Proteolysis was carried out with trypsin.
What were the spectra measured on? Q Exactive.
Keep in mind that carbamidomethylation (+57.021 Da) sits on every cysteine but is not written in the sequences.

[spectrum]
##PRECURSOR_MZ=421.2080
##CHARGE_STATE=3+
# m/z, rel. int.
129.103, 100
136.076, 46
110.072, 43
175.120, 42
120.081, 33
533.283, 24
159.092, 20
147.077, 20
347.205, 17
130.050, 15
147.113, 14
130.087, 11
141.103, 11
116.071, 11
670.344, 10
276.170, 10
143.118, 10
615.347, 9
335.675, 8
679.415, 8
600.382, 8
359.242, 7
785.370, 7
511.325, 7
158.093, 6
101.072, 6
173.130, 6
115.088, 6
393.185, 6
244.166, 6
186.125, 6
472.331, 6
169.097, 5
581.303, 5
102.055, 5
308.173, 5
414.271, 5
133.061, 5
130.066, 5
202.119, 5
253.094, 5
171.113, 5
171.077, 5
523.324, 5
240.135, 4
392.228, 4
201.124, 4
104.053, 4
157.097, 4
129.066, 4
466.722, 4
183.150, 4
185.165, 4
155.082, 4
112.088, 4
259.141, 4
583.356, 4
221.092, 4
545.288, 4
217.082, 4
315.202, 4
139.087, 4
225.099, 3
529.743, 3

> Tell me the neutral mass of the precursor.
In daltons, 1260.602, from (m/z − 1.00728) × 3.

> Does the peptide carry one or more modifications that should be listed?
No modification to report.

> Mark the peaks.
175.12,y1 +R
276.17,y2 +T
347.21,y3 +A
533.28,y4 +W
670.34,y5 +H
335.68,y5^2
785.37,y6 +D
393.19,y6^2
466.72,y7^2 +F
186.13,b2 +GK
158.09,y1-NH3
259.14,y2-NH3
529.74,y9-H2O^2
169.10,b2-NH3
110.07,imm. H
112.09,imm. R-NH3
120.08,imm. F
159.09,imm. W

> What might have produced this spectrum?
GKGSFDHWATR - firm